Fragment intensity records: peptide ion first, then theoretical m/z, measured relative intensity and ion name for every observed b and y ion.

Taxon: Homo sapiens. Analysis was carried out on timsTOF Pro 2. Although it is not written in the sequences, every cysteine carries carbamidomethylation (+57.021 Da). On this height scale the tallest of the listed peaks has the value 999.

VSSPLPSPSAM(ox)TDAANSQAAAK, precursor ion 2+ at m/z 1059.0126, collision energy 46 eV
[
(371.193,927) b4,
(484.277,759) b5,
(575.315,999) y6,
(668.361,796) b7,
(1171.566,808) b12,
(1449.664,323) y15
]

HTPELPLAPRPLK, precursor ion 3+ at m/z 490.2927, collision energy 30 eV
[
(239.114,574) b2,
(338.177,342) b6^2+,
(357.250,423) y3,
(446.292,318) y8^2+,
(465.209,999) b4,
(513.351,322) y4,
(567.356,435) y10^2+,
(578.293,642) b5,
(610.404,825) y5,
(615.882,493) y11^2+,
(666.406,540) y12^2+,
(681.441,755) y6,
(788.430,327) b7,
(794.525,633) y7,
(891.577,215) y8,
(1004.661,176) y9,
(1133.704,215) y10
]

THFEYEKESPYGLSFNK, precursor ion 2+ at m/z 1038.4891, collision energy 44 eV
[
(495.256,696) y4,
(515.225,696) b4,
(665.362,483) y6,
(678.288,618) b5,
(807.331,342) b6,
(925.478,999) y8,
(935.426,331) b7,
(1064.468,533) b8
]